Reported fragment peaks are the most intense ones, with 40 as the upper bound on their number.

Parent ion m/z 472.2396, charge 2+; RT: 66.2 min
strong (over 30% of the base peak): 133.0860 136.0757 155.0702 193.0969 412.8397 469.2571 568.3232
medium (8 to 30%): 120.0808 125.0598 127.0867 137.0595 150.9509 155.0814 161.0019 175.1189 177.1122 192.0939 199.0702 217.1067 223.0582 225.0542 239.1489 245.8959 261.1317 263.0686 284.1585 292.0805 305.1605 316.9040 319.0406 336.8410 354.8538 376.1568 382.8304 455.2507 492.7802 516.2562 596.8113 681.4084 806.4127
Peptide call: M(ox)DLVFFR
Certainty: 0.98
Modifications: oxidation on M1
Formula: C44H66N10O11S
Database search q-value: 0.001
Species: Salpingoeca rosetta
Stretches of unproven order: M1-D2
Labelled peaks: y4 = 568.3232; y3 = 469.2571; y1 = 175.1189; Imm-F = 120.0808; y5 = 681.4084; y2-NH3 = 305.1605; b2 = 263.0686; b2-CH4SO = 199.0702; b3 = 376.1568

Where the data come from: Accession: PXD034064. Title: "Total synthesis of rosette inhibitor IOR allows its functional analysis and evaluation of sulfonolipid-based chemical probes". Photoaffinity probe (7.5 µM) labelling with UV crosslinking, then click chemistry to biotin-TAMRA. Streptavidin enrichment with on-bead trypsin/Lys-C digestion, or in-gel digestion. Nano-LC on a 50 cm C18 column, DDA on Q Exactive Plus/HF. enzyme=trypsin.